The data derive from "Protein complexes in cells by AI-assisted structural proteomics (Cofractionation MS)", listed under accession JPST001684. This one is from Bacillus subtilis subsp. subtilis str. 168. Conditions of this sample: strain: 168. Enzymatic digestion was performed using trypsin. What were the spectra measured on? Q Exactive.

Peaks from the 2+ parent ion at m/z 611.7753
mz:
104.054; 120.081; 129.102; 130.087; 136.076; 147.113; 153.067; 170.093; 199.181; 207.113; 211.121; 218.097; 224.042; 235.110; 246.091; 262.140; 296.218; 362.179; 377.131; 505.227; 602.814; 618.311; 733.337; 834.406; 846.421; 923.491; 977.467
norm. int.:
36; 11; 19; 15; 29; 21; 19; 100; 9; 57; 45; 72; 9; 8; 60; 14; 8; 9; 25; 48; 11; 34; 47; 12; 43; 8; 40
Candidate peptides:
* NMMIDIGADDK (prob. 0.99)
Theoretical neutral mass: 1221.5370 Da; Precursor error: -0.7 ppm; Share of listed intensity explained: 59%; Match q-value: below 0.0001; From protein: Putative aminopeptidase YtoP (ytoP, O34924); Location: 135-145; Species: Bacillus subtilis
Peaks accounted for: y1 (147.113), y2 (262.140), y5 (505.227), y6 (618.311), y7 (733.337), y8 (846.421), y9 (977.467), b2 (246.091), b3 (377.131), y1-H2O (129.102), y1-NH3 (130.087), a2 (218.097), M immonium (104.054)